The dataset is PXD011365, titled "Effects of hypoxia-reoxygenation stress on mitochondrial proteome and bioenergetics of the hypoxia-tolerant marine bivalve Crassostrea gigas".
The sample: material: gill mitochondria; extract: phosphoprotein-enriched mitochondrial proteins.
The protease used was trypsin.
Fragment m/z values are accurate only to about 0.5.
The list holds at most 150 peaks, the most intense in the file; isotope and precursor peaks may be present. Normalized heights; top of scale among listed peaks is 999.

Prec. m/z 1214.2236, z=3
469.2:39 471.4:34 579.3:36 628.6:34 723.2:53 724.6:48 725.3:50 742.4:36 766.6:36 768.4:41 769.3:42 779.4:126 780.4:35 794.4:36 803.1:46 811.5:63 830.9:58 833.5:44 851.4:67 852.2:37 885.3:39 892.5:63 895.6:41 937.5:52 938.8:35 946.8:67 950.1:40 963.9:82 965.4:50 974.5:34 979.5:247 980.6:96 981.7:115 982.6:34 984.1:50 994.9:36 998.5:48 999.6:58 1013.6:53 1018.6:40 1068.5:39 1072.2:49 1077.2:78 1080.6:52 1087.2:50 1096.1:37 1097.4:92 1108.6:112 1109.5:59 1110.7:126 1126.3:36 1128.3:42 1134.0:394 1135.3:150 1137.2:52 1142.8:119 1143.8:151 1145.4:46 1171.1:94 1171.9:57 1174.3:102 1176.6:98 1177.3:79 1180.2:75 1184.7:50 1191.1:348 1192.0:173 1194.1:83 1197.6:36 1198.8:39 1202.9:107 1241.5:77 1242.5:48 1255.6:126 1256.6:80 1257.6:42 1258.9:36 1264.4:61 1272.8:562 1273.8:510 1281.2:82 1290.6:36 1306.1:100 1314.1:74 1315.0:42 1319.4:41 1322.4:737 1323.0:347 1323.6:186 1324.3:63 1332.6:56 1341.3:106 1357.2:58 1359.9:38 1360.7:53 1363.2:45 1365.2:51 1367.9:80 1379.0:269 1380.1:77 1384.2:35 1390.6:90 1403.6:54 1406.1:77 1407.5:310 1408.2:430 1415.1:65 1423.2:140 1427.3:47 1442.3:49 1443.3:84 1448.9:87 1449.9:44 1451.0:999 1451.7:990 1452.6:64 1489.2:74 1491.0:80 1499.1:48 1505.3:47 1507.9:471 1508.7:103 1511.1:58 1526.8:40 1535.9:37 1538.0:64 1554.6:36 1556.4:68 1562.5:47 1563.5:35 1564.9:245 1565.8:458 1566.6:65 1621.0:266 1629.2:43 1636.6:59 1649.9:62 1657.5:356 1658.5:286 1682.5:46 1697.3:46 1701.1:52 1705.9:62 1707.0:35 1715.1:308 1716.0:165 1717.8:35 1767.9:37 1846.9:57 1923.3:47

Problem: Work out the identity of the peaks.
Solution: y6 779.4; y6 13C 780.4; b9 885.3; y7 892.5; y15(2+) 937.5; y8 979.5; y8 13C 980.6; b10 998.5; b11 1097.4; y9 1108.6; y9 13C 1109.5; y18(2+) 1134.0; y30(3+) 1176.6; y19(2+) 1191.1; y10 1255.6; y10 13C 1256.6; y20(2+) 1272.8; y21(2+) 1322.4; b23-H2O(2+) or b23-NH3(2+) 1323.0; y22(2+) 1379.0; y23(2+) 1407.5; y24(2+) 1451.0; y26(2+) 1564.9; y28(2+) 1657.5

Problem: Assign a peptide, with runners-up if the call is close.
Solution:
#1 NVNGQDISGIVYDNYDDVEKFFESINFNC(cam)PK, confident

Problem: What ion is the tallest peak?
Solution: That peak, m/z 1451.0, is y24(2+): the last 24 residues (SGIVYDNYDDVEKFFESINFNCPK), charge 2+.

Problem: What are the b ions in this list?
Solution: b9, b10 and b11.